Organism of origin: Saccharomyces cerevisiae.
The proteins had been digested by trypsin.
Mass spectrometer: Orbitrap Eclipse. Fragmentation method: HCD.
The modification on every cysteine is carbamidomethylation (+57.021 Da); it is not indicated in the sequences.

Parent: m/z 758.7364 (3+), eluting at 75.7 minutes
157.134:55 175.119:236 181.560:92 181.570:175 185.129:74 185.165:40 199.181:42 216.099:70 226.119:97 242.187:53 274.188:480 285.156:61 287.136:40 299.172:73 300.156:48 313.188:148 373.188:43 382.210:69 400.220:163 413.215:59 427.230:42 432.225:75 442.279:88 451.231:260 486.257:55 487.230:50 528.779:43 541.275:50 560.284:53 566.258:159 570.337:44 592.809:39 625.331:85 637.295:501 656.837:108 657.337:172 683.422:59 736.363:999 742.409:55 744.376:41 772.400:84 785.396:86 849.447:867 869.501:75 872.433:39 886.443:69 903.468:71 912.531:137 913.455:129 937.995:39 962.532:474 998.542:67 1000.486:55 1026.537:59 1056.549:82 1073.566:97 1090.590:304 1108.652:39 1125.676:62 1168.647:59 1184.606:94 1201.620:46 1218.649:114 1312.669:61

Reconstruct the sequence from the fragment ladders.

Neutral precursor mass: 2273.187 Da, from m/z 758.7364 at charge 3+.

y ladder, read from the C-terminal end, beginning with water plus a proton (19.018):
y1 175.119: +156.101 = R
y3 451.231: +276.112 = a gap (could be E + F, in either order)
y4 566.258: +115.027 = D
y5 637.295: +71.037 = A
y6 736.363: +99.068 = V
y7 849.447: +113.084 = L/I
y8 962.532: +113.085 = L/I
y9 1090.590: +128.058 = Q
y10 1218.649: +128.059 = Q
MH+ minus the last y ion: 1055.55 = residues left unassigned

Series: b; read from: N-terminus; start: a proton (1.007):
b2 185.129: +184.122 = a gap (could be A + L/I, in either order)
b3 313.188: +128.059 = Q
b4 400.220: +87.032 = S
b6 625.331: +225.111 = a gap (could be P + Q, in either order)
b7 772.400: +147.069 = F
b8 886.443: +114.043 = N
b ion 1056.549: +170.106 = a gap (could be A + V, or G + L/I, in either order)
b ion 1184.606: +128.057 = Q
b ion 1312.669: +128.063 = Q

Putting the steps together: {184.122}QS{225.111}FN{170.106}QQLLVAD{276.112}R. This is not a full sequence. I and L are not distinguished.

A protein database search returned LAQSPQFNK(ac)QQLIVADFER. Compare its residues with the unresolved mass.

184.122 = LA (calculated 184.121)
225.111 = PQ (calculated 225.111)
170.106 = K(ac) (calculated 170.106)
276.112 = FE (calculated 276.111)
The peptide's calculated mass is 2273.180 Da.

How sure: 99%
Marked peaks: y1 = 175.119; y3 = 451.231; y3^2+ = 226.119; y4 = 566.258; y5 = 637.295; y6 = 736.363; y7 = 849.447; y8 = 962.532; y9 = 1090.590; y10 = 1218.649; y15^2+ = 937.995; b2 = 185.129; b3 = 313.188; b4 = 400.220; b6 = 625.331; b7 = 772.400; b8 = 886.443; b9 = 1056.549; b9^2+ = 528.779; b10 = 1184.606; b10^2+ = 592.809; b11 = 1312.669; b11^2+ = 656.837; y2-NH3 = 287.136; y9-NH3 = 1073.566; y10-NH3 = 1201.620; b4-H2O = 382.210; a2 = 157.134; int. QS = 216.099; int. NK(ac) = 285.156; int. K(ac)Q = 299.172; int. PQF = 373.188; int. NK(ac)Q = 413.215; int. K(ac)QQ = 427.230; int. FNK(ac) = 432.225; int. PQFN = 487.230; int. NK(ac)QQ = 541.275; int. QFNK(ac) = 560.284; int. PQFNK(ac) = 657.337; int. PQFNK(ac)Q = 785.396